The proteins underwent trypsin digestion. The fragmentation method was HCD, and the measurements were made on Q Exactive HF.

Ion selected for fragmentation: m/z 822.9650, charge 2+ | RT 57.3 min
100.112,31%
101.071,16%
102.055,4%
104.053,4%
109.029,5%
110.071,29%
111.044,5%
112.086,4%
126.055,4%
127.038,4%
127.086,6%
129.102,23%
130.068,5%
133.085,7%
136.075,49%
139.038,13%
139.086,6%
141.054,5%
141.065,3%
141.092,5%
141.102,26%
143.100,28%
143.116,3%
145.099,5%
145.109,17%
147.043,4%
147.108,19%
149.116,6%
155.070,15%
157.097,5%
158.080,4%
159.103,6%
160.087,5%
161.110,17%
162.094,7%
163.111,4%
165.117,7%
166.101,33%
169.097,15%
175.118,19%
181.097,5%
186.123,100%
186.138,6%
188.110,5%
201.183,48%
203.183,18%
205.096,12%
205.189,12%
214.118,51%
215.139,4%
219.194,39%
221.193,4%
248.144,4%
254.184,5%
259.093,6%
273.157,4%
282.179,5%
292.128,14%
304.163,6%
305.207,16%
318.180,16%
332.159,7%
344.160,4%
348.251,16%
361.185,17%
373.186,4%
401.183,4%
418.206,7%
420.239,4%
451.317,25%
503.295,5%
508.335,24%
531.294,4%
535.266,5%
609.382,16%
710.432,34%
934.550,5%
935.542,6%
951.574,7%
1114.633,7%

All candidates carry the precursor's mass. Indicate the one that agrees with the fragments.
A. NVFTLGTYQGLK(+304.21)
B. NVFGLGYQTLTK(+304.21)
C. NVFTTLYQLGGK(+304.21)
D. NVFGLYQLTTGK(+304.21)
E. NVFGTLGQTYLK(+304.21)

D
The b and y ions that match come to 3 for A, 6 for B, 4 for C, 10 for D and 4 for E.

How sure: 99%
What each peak is:
101.071  Imm-Q
136.075  Imm-Y
186.123  a2
214.118  b2
304.163  int VFG
318.180  int FGL
344.160  b3-NH3
361.185  b3
401.183  b4-NH3
418.206  b4
451.317  y1
503.295  a5
508.335  y2
531.294  b5
609.382  y3
710.432  y4
934.550  y6-NH3
951.574  y6
1114.633  y7